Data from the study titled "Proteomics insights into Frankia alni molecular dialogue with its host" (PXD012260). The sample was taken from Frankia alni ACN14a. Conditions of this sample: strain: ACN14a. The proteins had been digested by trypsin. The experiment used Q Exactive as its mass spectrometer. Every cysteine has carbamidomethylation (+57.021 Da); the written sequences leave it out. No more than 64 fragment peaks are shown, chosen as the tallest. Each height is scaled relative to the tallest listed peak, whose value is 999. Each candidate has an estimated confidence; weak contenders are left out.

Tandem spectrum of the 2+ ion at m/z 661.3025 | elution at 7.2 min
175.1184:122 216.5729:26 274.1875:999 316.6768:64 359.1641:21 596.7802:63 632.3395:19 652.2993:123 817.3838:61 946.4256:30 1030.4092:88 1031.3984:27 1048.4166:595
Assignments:
* 175.1184 = y1+
* 274.1875 = y2+
* 359.1641 = int(SDR)
* 596.7802 = y11++
* 652.2993 = p-H2O++
* 817.3838 = y7-NH3+
* 946.4256 = y8-NH3+
* 1030.4092 = b10-H2O+
* 1031.3984 = b10-NH3+
* 1048.4166 = b10+
Peptide: ESAAESDRSDVR [0.90]
Chemical formula: C50H84N18O24
Precursor mass error: -0.1 ppm
Explained intensity: 95%
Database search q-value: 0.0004
Protein: Elongation factor G (FRAAL2131, Q0RNV6)
Residues: 180-191
Species: Frankia alni
Observed mass: 1320.590 Da